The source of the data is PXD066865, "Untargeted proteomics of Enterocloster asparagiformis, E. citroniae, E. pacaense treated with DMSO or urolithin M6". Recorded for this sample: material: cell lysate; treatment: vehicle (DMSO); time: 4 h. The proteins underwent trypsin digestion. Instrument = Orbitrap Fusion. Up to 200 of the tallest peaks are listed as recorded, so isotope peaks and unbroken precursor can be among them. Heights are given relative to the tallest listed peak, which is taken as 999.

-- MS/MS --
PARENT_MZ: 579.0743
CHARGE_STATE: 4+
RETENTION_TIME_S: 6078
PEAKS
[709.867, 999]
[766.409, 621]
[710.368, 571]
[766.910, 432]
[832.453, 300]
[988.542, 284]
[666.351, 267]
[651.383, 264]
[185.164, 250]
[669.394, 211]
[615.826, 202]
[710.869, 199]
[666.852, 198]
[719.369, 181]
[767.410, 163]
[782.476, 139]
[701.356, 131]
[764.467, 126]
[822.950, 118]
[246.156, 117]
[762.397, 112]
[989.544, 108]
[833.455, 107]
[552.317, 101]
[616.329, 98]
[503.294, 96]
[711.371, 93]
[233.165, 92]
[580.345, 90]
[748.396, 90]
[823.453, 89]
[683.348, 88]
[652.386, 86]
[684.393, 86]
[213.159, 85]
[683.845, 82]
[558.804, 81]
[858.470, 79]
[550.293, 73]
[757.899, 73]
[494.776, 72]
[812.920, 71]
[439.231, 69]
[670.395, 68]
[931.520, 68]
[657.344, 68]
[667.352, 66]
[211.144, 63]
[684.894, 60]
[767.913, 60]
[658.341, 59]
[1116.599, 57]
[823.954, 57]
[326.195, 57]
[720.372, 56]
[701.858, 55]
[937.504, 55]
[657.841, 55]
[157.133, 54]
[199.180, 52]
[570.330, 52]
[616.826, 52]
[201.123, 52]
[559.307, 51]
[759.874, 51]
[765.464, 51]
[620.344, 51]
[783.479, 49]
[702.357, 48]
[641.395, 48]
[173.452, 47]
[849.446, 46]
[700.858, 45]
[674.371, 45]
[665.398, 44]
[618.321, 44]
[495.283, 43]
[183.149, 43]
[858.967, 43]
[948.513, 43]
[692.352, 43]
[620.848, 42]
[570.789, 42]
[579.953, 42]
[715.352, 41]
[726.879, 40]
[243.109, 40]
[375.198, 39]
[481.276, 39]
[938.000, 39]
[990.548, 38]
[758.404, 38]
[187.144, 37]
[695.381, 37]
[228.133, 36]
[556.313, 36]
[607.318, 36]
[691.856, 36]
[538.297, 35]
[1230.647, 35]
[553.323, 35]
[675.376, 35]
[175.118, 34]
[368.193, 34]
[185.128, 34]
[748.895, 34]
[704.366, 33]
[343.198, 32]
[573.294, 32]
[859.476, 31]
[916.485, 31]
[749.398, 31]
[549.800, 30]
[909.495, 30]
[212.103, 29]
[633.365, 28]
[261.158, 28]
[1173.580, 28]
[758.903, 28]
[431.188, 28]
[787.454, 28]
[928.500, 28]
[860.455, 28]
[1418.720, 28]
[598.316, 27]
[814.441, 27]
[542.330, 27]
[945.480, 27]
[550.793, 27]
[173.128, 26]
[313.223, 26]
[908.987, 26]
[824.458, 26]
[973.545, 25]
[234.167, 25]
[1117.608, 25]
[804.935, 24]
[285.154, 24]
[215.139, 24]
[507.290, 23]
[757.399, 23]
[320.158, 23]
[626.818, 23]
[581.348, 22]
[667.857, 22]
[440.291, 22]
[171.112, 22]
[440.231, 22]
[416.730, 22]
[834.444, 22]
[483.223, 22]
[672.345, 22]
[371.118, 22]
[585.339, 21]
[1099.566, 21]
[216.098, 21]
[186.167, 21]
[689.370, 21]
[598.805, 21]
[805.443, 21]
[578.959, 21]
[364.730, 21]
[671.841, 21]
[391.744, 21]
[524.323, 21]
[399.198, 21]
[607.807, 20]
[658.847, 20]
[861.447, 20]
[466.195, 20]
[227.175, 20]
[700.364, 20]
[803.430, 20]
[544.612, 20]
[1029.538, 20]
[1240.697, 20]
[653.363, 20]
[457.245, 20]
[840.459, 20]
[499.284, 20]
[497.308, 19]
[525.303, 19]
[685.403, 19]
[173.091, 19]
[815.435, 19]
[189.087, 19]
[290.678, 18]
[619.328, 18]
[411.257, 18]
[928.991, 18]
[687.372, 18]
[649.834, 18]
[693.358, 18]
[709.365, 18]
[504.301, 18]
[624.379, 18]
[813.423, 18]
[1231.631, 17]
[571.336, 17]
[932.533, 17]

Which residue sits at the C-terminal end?
Arginine, i.e. R.

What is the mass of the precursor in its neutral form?
Mass (neutral) 2312.268 Da, computed as (m/z − 1.00728) × 4.

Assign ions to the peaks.
y1 +R 175.12 | y2 +A 246.16 | y3 +E 375.20 | y4 +K 503.29 | y5 +D 618.32 | y6 +T 719.37 | y7 +I 832.45 | y7 2+ 416.73 | y8 +V 931.52 | y9 +G 988.54 | y9 2+ 494.78 | y10 +Q 1116.60 | y10 2+ 558.80 | y11 +N 1230.65 | y11 2+ 615.83 | y12 2+ +T 666.35 | y13 +S 1418.72 | y13 2+ 709.87 | y14 2+ +I 766.41 | y15 2+ +I 822.95 | y16 2+ +A 858.47 | y17 2+ +T 908.99 | y18 2+ +G 937.50 | b2 +VL 213.16 | b5 +GGL 440.29 | b6 +G 497.31 | b8 +TA 669.39 | b9 +I 782.48 | y6-H2O 701.36 | y7-H2O 814.44 | y10-NH3 1099.57 | y10-H2O 2+ 549.80 | y10-NH3 2+ 550.29 | y11-NH3 2+ 607.32 | y12-H2O 2+ 657.34 | y13-H2O 2+ 700.86 | y14-H2O 2+ 757.40 | y14-NH3 2+ 757.90 | y18-H2O 2+ 928.50 | b8-H2O 651.38 | b9-H2O 764.47 | a2 185.16 | a8 641.40 | int(AI-CO) 157.13 | int(LG) 171.11 | int(TA) 173.09 | int(IS-CO) 173.13 | int(AI) 185.13 | int(IT-CO) 187.14 | int(ST) 189.09 | int(II-CO) 199.18 | int(IS) 201.12 | int(IT) 215.14 | int(TN) 216.10 | int(II) 227.18 | int(LGG) 228.13 | int(NQ) 243.11 | int(QGV) 285.15 | int(LGTA) 343.20 | int(NQGV) 399.20 | int(STNQ) 431.19 | a2 isotope 186.17 | y4 isotope 504.30 | y10-NH3 2+ isotope 550.79 | y10 2+ isotope 559.31 | y11 2+ isotope 616.33 | y11 2+ 2nd isotope 616.83 | y5 isotope 619.33 | b8-H2O isotope 652.39 | y12-H2O 2+ isotope 657.84 | y12-H2O 2+ 2nd isotope 658.34 | y12-H2O 2+ 3rd isotope 658.85 | y12 2+ isotope 666.85 | y12 2+ 2nd isotope 667.35 | y12 2+ 3rd isotope 667.86 | b8 isotope 670.40 | y6-H2O isotope 702.36 | y13 2+ isotope 710.37 | y13 2+ 2nd isotope 710.87 | y13 2+ 3rd isotope 711.37 | y6 isotope 720.37 | y14-NH3 2+ isotope 758.40 | y14-NH3 2+ 2nd isotope 758.90 | b9-H2O isotope 765.46 | y14 2+ isotope 766.91 | y14 2+ 2nd isotope 767.41 | y14 2+ 3rd isotope 767.91 | b9 isotope 783.48 | y15 2+ isotope 823.45 | y15 2+ 2nd isotope 823.95 | y15 2+ 3rd isotope 824.46 | y7 isotope 833.46 | y16 2+ isotope 858.97 | y16 2+ 2nd isotope 859.48 | y17 2+ isotope 909.50 | y18 2+ isotope 938.00 | y9 isotope 989.54 | y9 2nd isotope 990.55 | y10 isotope 1117.61

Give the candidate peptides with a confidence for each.
VLGGLGTAIISTNQGVITDKEAR, probability 99%

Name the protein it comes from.
Small ribosomal subunit protein uS8 (rpsH, A0A3E2V8J0, Enterocloster citroniae), residues 98 to 120 (not unique: other genes encoding it, 2).

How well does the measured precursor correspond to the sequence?
Calculated m/z 579.0748 implies an error of -0.8 ppm.

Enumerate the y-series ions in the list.
y1, y2, y3, y4, y5, y6, y7, y8, y9, y10, y11, y12, y13, y14, y15, y16, y17 and y18.